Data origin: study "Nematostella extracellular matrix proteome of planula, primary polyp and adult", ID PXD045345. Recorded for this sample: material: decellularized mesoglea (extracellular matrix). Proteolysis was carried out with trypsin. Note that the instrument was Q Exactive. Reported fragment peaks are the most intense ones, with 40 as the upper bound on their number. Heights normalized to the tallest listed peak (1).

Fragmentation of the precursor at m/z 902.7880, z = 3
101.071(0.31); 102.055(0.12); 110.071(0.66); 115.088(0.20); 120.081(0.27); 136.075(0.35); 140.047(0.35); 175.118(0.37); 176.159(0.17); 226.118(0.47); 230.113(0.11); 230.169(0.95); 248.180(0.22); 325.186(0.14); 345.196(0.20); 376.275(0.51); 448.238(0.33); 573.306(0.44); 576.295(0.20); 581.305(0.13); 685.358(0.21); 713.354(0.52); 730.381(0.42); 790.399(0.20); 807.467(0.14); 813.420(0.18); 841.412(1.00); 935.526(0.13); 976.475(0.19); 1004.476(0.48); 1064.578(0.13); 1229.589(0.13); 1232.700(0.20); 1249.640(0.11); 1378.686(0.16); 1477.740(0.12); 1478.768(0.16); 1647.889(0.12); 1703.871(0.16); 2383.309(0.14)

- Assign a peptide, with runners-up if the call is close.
  - [+229.1629]-W[+31.9898]AGHQYPQVENAEQLLSTAFR - very likely, 90%

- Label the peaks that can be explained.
  imm(Q) at 101.07 | imm(E) at 102.06 | imm(H) at 110.07 | imm(F) at 120.08 | imm(Y) at 136.08 | y1 at 175.12 | internal PQ at 226.12 | cleaved tag at 230.17 | internal PQV at 325.19 | b1 at 448.24 | b3 at 576.30 | y5 at 581.31 | a4 at 685.36 | b4 at 713.35 | y13-H2O^2 at 730.38 | y7 at 807.47 | a5 at 813.42 | b5 at 841.41 | y8 at 935.53 | a6 at 976.48 | b6 at 1004.48 | y9 at 1064.58 | b8 at 1229.59 | y11 at 1249.64 | y12 at 1378.69 | y13 at 1477.74

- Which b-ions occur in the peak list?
  b1, b3, b4, b5, b6 and b8.

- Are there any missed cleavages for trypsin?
  No missed sites.

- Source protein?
  EF-hand domain-containing protein (NEMVEDRAFT_v1g247152, A7SSK5), residues 122 to 142.

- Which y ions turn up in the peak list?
  y1, y5, y7, y8, y9, y11, y12 and y13.